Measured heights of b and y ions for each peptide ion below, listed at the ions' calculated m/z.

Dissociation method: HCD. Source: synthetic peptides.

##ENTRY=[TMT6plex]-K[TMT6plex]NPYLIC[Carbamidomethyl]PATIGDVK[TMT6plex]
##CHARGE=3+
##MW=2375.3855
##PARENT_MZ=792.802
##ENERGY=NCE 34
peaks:
294.218	20 "b1^2",
351.239	100 "b2^2",
376.276	230 "y1",
399.766	40 "b3^2",
475.344	380 "y2",
481.297	539 "b4^2",
515.311	100 "y8^2",
537.839	999 "b5^2",
587.428	50 "b1",
590.371	90 "y3",
594.381	639 "b6^2",
595.326	40 "y9^2",
647.393	470 "y4",
674.397	659 "b7^2",
701.471	80 "b2",
722.923	10 "b8^2",
758.442	140 "b9^2",
760.477	260 "y5",
808.965	100 "b10^2",
861.524	220 "y6",
865.507	10 "b11^2",
894.018	10 "b12^2",
932.561	80 "y7",
951.532	30 "b13^2",
961.587	60 "b4",
1029.614	340 "y8",
1074.671	130 "b5",
1187.755	110 "b6",
1189.645	100 "y9",
1302.729	30 "y10",
1347.786	50 "b7"

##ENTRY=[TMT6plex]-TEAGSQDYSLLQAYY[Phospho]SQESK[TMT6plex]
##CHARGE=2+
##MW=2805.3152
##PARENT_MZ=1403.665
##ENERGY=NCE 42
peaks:
331.218	420 "b1",
376.276	490 "y1",
460.260	729 "b2",
463.308	599 "y2",
531.298	330 "b3",
588.319	350 "b4",
592.350	220 "y3",
675.351	240 "b5",
720.409	140 "y4",
803.410	200 "b6",
807.441	310 "y5",
918.437	999 "b7",
1050.471	90 "y6",
1081.500	230 "b8",
1168.532	380 "b9",
1213.534	50 "y7",
1281.616	190 "b10",
1284.571	70 "y8",
1394.700	100 "b11",
1522.759	80 "b12"

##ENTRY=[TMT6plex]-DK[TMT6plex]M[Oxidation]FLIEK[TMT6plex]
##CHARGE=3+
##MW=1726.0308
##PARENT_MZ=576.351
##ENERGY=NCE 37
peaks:
345.197	290 "b1",
351.731	160 "b2^2",
376.276	370 "y1",
425.249	80 "b3^2",
439.781	999 "y5^2",
498.783	150 "b4^2",
505.318	519 "y2",
611.867	80 "b6^2",
618.402	480 "y3",
676.388	70 "b7^2",
691.928	60 "y7^2",
702.455	20 "b2",
731.486	230 "y4",
878.555	130 "y5",
996.559	10 "b4"

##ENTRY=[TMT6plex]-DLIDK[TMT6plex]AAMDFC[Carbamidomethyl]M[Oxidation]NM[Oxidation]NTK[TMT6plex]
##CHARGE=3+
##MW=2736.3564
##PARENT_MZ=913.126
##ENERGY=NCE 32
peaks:
345.197	659 "b1",
376.276	539 "y1",
458.281	410 "b2",
477.323	290 "y2",
522.329	210 "b5^2",
557.847	270 "b6^2",
571.365	240 "b3",
591.366	290 "y3",
593.366	320 "b7^2",
658.886	150 "b8^2",
686.392	759 "b4",
716.400	999 "b9^2",
738.402	30 "y4",
789.934	150 "b10^2",
852.445	20 "y5",
869.949	120 "b11^2",
1026.493	10 "y13^2",
1043.650	80 "b5",
1114.687	80 "b6",
1140.548	10 "y15^2",
1185.724	70 "b7",
1316.765	20 "b8",
1431.792	90 "b9",
1578.860	20 "b10"

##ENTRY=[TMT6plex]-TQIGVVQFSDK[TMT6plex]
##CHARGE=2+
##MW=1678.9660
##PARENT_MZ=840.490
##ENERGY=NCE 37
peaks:
331.218	410 "b1",
376.276	999 "y1",
459.276	759 "b2",
491.303	120 "y2",
572.361	260 "b3",
578.335	220 "y3",
629.382	450 "b4",
725.403	200 "y4",
728.450	390 "b5",
827.519	210 "b6",
853.462	130 "y5",
952.530	150 "y6",
955.577	120 "b7",
1051.599	30 "y7",
1102.646	30 "b8",
1108.620	110 "y8",
1189.678	10 "b9",
1221.704	30 "y9",
1304.705	30 "b10"

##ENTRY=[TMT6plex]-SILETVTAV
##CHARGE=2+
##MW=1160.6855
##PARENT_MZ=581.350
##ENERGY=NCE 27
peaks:
118.086	135 "y1",
189.123	513 "y2",
290.171	297 "y3",
543.370	162 "b3",
672.413	810 "b4",
773.461	999 "b5",
872.529	702 "b6",
973.577	459 "b7"

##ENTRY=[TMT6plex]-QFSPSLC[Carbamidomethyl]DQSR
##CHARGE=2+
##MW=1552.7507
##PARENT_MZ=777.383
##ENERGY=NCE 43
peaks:
175.119	480 "y1",
262.151	130 "y2",
358.229	939 "b1",
390.210	999 "y3",
505.237	50 "y4",
505.297	320 "b2",
592.329	380 "b3",
665.267	50 "y5",
689.382	20 "b4",
776.414	190 "b5",
778.351	30 "y6",
865.383	40 "y7",
889.498	50 "b6",
962.436	120 "y8",
1049.468	70 "y9",
1164.556	30 "b8",
1196.536	70 "y10"

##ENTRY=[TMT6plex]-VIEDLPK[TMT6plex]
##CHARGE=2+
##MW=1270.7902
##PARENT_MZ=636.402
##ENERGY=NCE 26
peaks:
329.239	350 "b1",
376.276	80 "y1",
442.323	180 "b2",
473.328	390 "y2",
571.365	150 "b3",
586.413	829 "y3",
686.392	999 "b4",
701.440	130 "y4",
799.476	320 "b5",
830.482	190 "y5",
943.566	420 "y6"

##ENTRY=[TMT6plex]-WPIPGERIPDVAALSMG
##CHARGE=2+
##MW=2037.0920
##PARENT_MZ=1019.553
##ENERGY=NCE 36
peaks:
207.080	60 "y2",
294.112	70 "y3",
416.250	999 "b1",
513.302	120 "b2",
589.848	20 "b8^2",
626.386	320 "b3",
695.888	380 "b10^2",
745.422	60 "b11^2",
780.940	160 "b12^2",
816.459	250 "b13^2",
873.001	140 "b14^2",
909.503	30 "b6",
916.517	150 "b15^2",
1129.603	70 "y11",
1390.768	50 "b10",
1412.720	330 "y14",
1525.804	30 "y15",
1622.857	519 "y16"